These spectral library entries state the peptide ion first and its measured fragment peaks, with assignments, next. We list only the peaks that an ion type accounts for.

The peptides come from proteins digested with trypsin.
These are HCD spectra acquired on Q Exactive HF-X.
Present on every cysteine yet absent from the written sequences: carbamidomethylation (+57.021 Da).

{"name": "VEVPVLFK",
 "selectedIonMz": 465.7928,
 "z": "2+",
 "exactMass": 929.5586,
 "peaks": {"229.121": [100, "b2"],"201.126": [64, "a2"],"603.395": [62, "y5"],"702.464": [36, "y6"],"310.217": [19, "internal PVL"],"407.273": [16, "y3"],"294.185": [16, "y2"],"197.131": [15, "internal VP"],"831.508": [15, "y7"],"147.115": [9, "y1"],"302.201": [8, "y5 2+"],"129.104": [8, "y1-H2O"],"102.057": [8, "immonium E"],"457.287": [7, "internal PVLF"],"169.136": [6, "internal VP-CO"],"409.287": [6, "internal VPVL"],"120.083": [6, "immonium F"],"506.342": [4, "y4"],"130.088": [4, "y1-NH3"],"296.201": [4, "internal VPV"],"328.191": [4, "b3"],"213.163": [3, "internal VL"],"185.168": [3, "internal VL-CO"],"813.494": [3, "y7-H2O"],"351.735": [2, "y6 2+"],"276.174": [2, "y2-H2O"],"233.167": [2, "internal LF-CO"],"425.246": [1, "b4"],"261.164": [1, "internal LF"],"456.790": [1, "prec-H2O 2+"]}}
How sure: 99%

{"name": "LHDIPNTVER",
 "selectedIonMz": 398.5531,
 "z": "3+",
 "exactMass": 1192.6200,
 "peaks": {"366.182": [100, "b3"],"304.166": [80, "y2"],"479.266": [71, "b4"],"175.121": [55, "y1"],"403.236": [46, "y3"],"251.153": [39, "b2"],"504.284": [33, "y4"],"110.073": [25, "immonium H"],"451.274": [18, "a4"],"349.190": [17, "y6-H2O 2+"],"349.684": [15, "y6-NH3 2+"],"286.154": [15, "y2-H2O"],"600.321": [14, "y5-H2O"],"601.305": [14, "y5-NH3"],"240.137": [13, "b4 2+"],"348.171": [13, "b3-H2O"],"618.327": [12, "y5"],"102.057": [10, "immonium E"],"338.187": [10, "a3"],"697.371": [9, "y6-H2O"],"223.158": [7, "a2"],"690.370": [7, "b6"],"326.174": [7, "internal DIP"],"287.139": [6, "y2-NH3"]}}
How sure: 99%